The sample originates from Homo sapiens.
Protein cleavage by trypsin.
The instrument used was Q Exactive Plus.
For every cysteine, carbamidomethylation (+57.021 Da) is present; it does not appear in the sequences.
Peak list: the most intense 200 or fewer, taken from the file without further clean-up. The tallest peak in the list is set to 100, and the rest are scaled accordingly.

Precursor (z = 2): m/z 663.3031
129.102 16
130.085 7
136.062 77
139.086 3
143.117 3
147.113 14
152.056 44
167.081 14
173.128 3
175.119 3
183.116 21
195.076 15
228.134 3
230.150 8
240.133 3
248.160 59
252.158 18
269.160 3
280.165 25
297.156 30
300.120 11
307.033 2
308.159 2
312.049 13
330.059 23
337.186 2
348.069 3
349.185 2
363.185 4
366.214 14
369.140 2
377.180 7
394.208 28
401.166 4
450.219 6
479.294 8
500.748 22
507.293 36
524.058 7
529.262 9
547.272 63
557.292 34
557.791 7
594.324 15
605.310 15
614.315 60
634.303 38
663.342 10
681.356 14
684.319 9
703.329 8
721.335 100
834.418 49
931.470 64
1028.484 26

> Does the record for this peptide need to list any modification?
Yes; phosphorylation on S4.

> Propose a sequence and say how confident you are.
GGLS(ph)PLSSPSDTK
How sure: 0.99

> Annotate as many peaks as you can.
721.335 → y7
931.470 → y9
547.272 → y5
614.315 → precursor-H3PO4²⁺
248.160 → y2
834.418 → y8
634.303 → y6
507.293 → b6-H3PO4
557.292 → y11-H3PO4²⁺
297.156 → b4-H3PO4
394.208 → b5-H3PO4
500.748 → y10-H3PO4²⁺
129.102 → y1-H2O
594.324 → b7-H3PO4
681.356 → b8-H3PO4
147.113 → y1
300.120 → internal-PSD
529.262 → y5-H2O
230.150 → y2-H2O
703.329 → y7-H2O
557.791 → y11-H3PO4²⁺+i
130.085 → y1-NH3
450.219 → y4
363.185 → y3
401.166 → internal-PSDT
228.134 → b3

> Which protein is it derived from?
Apoptotic chromatin condensation inducer in the nucleus (ACIN1, Q9UKV3), residues 475 to 487.